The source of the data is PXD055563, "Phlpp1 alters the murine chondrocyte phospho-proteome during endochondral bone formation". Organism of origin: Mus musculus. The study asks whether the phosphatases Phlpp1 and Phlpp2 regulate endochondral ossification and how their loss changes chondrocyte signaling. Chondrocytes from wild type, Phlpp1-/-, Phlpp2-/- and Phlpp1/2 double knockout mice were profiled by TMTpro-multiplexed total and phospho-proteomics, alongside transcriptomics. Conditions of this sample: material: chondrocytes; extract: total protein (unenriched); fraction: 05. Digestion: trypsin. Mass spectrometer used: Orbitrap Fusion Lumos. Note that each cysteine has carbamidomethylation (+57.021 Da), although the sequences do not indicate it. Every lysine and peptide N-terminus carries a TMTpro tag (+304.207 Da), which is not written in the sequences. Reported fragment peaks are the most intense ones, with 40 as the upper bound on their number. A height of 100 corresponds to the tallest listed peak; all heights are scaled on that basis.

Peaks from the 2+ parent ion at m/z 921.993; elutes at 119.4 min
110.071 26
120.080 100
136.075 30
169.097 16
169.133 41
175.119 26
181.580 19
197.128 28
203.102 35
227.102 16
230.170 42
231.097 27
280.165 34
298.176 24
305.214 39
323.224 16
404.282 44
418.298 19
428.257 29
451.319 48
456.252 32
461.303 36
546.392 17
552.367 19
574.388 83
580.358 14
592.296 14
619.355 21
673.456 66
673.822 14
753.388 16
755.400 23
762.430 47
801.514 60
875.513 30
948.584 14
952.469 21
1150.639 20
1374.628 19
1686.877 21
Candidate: VGLVQFSDTPVTEF (high)
Mods: only the fixed ones; Chemical formula: C79[13C]7H132N16[15N]2O26; Monoisotopic mass: 1841.9736 Da; Backbone bonds with an ion: 8 of 13; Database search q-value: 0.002; Taxon: Mus musculus; Termini: one end was not made by the enzyme; Order taken from the database: S7-D8, P10-F14
Assigned peaks:
120.080,F immonium
574.388,b_3
673.456,b_4
801.514,b_5
404.282,b_1
305.214,cleaved tag
461.303,b_2
280.165,TPV-H2O internal
298.176,TPV internal
1150.639,b_8
546.392,a_3
948.584,b_6
592.296,y_5